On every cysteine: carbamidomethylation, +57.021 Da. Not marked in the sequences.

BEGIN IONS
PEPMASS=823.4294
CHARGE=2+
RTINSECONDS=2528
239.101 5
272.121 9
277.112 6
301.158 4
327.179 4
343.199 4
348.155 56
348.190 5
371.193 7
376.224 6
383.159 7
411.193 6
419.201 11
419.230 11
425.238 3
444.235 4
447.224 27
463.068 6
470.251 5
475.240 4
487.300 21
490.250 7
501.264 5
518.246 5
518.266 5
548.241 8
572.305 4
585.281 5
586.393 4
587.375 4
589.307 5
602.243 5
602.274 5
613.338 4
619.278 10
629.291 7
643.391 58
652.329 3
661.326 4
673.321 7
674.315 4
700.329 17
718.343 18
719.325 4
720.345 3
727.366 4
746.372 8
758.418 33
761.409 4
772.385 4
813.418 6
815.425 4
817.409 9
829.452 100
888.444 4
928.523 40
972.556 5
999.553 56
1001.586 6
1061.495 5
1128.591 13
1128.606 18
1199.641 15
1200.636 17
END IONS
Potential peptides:
#1 AFEVAEAVADGVIQAR 99%
Error: -1.8 ppm
Share of listed intensity explained: 68%
Bond coverage: 9 of 15
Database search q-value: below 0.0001
From protein: Probable cytosol aminopeptidase (pepA, Q57E51)
Protein positions: 170-185
Species: Brucella abortus
Residues whose order the peaks leave open: A1-E3, G11-V12, I13-R16
Matched peaks: {"b3": 348.155, "internal-VAEA": 371.193, "a4": 419.230, "b4": 447.224, "y4": 487.300, "b5": 518.266, "b6-18": 629.291, "y6": 643.391, "b7-18": 700.329, "b7": 718.343, "y7": 758.418, "b8": 817.409, "y8": 829.452, "b9": 888.444, "y9": 928.523, "y10": 999.553, "y11": 1128.606, "y12": 1199.641, "y12 isotope": 1200.636}

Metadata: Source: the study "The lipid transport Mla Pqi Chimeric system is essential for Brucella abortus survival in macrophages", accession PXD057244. This sample is of Brucella abortus origin. Protease: trypsin. The experiment used timsTOF Pro as its mass spectrometer.